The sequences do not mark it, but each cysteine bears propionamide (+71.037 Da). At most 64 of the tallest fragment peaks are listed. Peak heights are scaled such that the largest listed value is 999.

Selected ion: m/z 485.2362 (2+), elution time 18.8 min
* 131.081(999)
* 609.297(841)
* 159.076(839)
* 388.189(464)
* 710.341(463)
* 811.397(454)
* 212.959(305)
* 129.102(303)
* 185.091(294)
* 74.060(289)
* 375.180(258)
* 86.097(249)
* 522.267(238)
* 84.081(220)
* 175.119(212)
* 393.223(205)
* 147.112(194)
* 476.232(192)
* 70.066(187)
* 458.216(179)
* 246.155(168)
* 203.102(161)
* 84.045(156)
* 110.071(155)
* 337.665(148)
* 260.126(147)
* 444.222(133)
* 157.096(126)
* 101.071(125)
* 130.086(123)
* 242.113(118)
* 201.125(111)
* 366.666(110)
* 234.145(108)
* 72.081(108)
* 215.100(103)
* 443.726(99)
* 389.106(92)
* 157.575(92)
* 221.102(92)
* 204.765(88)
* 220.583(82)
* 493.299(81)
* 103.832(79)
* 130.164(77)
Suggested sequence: SATTSEFAR
Estimated confidence: 0.99
Molecular formula: C40H64N12O16
Calculated mass: 968.4563 Da
Precursor mass error: +1.6 ppm
Bond coverage: 7 of 8
Cleavage: one end was not made by the enzyme
Residues whose order the peaks leave open: S1-A2
Fragment annotation:
74.060	imm T
84.045	imm E-H2O
131.081	a2+
159.076	b2+
175.119	y1+
185.091	int TT-H2O
203.102	int TT
242.113	b3-H2O+
246.155	y2+
260.126	b3+
393.223	y3+
476.232	precursor-H2O++
522.267	y4+
609.297	y5+
710.341	y6+
811.397	y7+

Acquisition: The sample analysed here came from Bos taurus. Digestion: trypsin. These spectra were measured on Q Exactive HF.